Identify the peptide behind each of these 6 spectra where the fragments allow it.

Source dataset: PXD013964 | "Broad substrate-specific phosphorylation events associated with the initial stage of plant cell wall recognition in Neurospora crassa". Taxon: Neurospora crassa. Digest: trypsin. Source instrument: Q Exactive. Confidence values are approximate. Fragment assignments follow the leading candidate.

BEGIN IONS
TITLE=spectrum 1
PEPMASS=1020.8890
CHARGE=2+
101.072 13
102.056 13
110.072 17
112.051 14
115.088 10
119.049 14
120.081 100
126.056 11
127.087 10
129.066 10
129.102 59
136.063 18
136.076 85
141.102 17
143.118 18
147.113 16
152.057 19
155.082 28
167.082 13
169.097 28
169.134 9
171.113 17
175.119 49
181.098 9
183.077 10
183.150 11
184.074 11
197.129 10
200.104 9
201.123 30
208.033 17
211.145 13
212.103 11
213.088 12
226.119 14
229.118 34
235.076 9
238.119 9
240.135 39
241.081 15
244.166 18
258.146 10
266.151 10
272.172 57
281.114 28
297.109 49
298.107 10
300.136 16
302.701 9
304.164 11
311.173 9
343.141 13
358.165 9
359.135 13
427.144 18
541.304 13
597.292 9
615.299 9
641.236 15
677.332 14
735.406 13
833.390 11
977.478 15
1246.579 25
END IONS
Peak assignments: imm(E) (102.056), imm(F) (120.081), y1+ (175.119), y2+ (304.164), y5+ (677.332), y8+ (977.478), y11+ (1246.579)
Proposed sequence: S[Phospho]M[Oxidation]SMDFPGDGKDLMEER
Probability correct: 0.55
Other contenders: SM[Oxidation]S[Phospho]MDFPGDGKDLMEER (prob. 0.25); SMS[Phospho]M[Oxidation]DFPGDGKDLMEER (prob. 0.05)
Source protein: Glycerophosphocholine phosphodiesterase Gde1 (NCU01747, Q1K5R7)
Neutral mass: 2039.763 Da

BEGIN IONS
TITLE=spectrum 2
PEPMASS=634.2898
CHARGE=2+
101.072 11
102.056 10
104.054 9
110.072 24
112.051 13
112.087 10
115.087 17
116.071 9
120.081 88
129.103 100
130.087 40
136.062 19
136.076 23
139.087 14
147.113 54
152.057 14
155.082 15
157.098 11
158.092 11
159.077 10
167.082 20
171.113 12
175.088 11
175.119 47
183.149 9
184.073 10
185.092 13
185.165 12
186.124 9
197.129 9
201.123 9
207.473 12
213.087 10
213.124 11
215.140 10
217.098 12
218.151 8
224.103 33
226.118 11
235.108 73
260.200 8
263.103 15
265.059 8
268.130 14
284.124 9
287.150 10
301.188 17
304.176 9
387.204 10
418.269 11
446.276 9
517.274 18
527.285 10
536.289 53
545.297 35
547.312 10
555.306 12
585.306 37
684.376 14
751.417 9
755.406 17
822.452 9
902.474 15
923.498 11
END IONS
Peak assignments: imm(E) (102.056), imm(H) (110.072), imm(F) (120.081), y1-H2O+ (129.103), y1-NH3+ (130.087), y1+ (147.113), b2-H3PO4+ (167.082), y2+ (260.200), b2+ (265.059), b3-H3PO4+ (268.130), y4+ (418.269), y5+ (547.312), prec-H3PO4++ (585.306), y6+ (684.376), y7+ (755.406), y8+ (902.474)
Proposed sequence: S[Phospho]PTFAHEASLK
Probability correct: 0.95
Chemical formula: C53H83N14O20P
Mass error: +0.4 ppm
Source protein: DH domain-containing protein (NCU10282, A7UW66)
Neutral mass: 1266.565 Da
Order not shown by the fragments: S1-P2, A8-S9

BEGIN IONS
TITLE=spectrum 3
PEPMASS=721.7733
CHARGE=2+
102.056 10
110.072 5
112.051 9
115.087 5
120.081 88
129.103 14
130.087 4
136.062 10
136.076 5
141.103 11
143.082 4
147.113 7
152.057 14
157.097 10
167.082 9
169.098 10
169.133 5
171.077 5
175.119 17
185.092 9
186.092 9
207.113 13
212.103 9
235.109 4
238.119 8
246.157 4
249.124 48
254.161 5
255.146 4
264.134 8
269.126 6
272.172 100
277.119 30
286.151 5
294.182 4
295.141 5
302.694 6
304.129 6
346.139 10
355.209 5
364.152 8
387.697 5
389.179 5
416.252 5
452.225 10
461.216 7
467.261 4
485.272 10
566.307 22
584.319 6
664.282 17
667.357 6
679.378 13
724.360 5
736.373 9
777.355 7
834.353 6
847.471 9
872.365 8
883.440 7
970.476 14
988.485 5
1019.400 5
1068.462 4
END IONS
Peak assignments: imm(E) (102.056), imm(F) (120.081), y1+ (175.119), internal SF-CO (207.113), internal PN (212.103), internal SF (235.109), a2+ (249.124), y2-H2O+ (254.161), y2-NH3+ (255.146), y2+ (272.172), b2+ (277.119), b3-H2O+ (346.139), y3-H3PO4+ (355.209), b3+ (364.152), y5-H3PO4+ (566.307), y5+ (664.282), y6-H3PO4+ (667.357), y7-H3PO4+ (834.353), y9-H3PO4+ (1068.462)
Proposed sequence: FESFS[Phospho]TPNT[Phospho]PR
Probability correct: 0.80
Other contenders: FESFST[Phospho]PNT[Phospho]PR (prob. 0.15)
Source protein: Phospholipase D1 (NCU03955, Q7RZB3)
Neutral mass: 1441.532 Da

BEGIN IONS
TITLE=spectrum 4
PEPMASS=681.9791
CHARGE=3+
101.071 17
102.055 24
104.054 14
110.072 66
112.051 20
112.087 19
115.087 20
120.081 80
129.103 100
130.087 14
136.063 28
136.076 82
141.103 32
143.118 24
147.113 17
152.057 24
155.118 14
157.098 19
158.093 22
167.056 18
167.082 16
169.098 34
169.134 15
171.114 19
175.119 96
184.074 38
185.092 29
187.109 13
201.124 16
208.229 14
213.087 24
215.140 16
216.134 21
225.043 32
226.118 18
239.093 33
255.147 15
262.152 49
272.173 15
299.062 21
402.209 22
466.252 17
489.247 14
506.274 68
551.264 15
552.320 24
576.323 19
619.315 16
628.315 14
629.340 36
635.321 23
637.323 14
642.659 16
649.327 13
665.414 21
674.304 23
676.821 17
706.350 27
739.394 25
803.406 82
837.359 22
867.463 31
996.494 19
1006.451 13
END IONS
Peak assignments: imm(E) (102.055), imm(R-NH3) (112.087), imm(Y) (136.076), y1-NH3+ (158.093), y1+ (175.119), y4+ (552.320), y10-NH3++ (628.315), prec-H3PO4+++ (649.327), b6-H3PO4+ (674.304), b7-H3PO4+ (837.359), y7+ (867.463), y8+ (996.494)
Proposed sequence: S[Phospho]RPAS[Phospho]IYLESDLTYLR
Probability correct: 0.75
Other contenders: S[Phospho]RPASIY[Phospho]LESDLTYLR (prob. 0.10); SRPAS[Phospho]IY[Phospho]LESDLTYLR (prob. 0.05)
Source protein: non-specific serine/threonine protein kinase (stk-38, Q7SBC1)
Neutral mass: 2042.915 Da

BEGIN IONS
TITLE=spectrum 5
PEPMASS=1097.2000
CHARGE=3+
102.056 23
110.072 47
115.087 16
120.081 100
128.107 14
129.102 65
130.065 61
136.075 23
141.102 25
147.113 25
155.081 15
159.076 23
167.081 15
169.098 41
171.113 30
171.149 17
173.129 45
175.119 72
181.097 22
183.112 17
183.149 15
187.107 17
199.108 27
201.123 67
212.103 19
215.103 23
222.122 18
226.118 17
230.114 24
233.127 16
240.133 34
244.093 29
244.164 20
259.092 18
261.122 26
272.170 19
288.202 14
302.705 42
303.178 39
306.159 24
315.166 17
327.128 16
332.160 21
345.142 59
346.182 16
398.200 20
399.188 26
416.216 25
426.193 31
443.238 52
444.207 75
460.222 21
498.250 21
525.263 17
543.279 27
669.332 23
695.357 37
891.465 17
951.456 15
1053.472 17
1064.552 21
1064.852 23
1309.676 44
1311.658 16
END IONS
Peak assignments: imm(E) (102.056), imm(H) (110.072), imm(F) (120.081), y1+ (175.119), b7-H2O+ (695.357), y18-H2O++ (891.465), b9+ (951.456), prec-H3PO4+++ (1064.552)
Proposed sequence: TSRPSPSHTPFKS[Phospho]PSPGIEQAEGSASTLLSR
Probability correct: 0.10
Other contenders: TSRPSPSHTPFKSPS[Phospho]PGIEQAEGSASTLLSR (prob. 0.10); T[Phospho]SRPSPSHTPFKSPSPGIEQAEGSASTLLSR (prob. 0.10); TSRPS[Phospho]PSHTPFKSPSPGIEQAEGSASTLLSR (prob. 0.10); something unlisted (prob. 0.60)
Neutral mass: 3288.578 Da

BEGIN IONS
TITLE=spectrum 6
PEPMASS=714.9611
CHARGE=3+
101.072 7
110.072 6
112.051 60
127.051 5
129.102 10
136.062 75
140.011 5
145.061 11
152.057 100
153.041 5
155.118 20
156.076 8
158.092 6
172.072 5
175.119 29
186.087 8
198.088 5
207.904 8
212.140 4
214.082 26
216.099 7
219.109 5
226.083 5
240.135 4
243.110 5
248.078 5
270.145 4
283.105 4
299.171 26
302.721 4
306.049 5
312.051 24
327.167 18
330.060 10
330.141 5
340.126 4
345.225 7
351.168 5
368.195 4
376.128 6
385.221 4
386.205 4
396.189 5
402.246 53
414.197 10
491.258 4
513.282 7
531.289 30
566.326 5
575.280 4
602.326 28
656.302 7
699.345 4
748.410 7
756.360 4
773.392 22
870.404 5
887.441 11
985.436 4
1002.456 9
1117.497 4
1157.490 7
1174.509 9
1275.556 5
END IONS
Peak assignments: imm(Q) (101.072), b2-H2O+ (127.051), b2+ (145.061), y1-NH3+ (158.092), y1+ (175.119), b3-H3PO4+ (214.082), internal GGQ (243.110), b4-H3PO4+ (327.167), internal SGGQ (330.141), y3+ (345.225), y4-NH3+ (385.221), y4+ (402.246), b5-H3PO4+ (414.197), y5-H2O+ (513.282), y5+ (531.289), y6+ (602.326), b8-H3PO4+ (656.302), y7-NH3+ (699.345), y8-NH3+ (756.360), y8+ (773.392), y9-NH3+ (870.404), y9+ (887.441), y10-NH3+ (985.436), y10+ (1002.456), y11+ (1117.497), y12-NH3+ (1157.490), y12+ (1174.509), y13+ (1275.556)
Proposed sequence: SGS[Phospho]ISGGQNTGDDNGNAEGGLR
Probability correct: 0.60
Other contenders: SGSIS[Phospho]GGQNTGDDNGNAEGGLR (prob. 0.20); S[Phospho]GSISGGQNTGDDNGNAEGGLR (prob. 0.15)
Source protein: Cell wall biogenesis protein phosphatase Ssd1 (gul-1, Q1K842)
Neutral mass: 2141.861 Da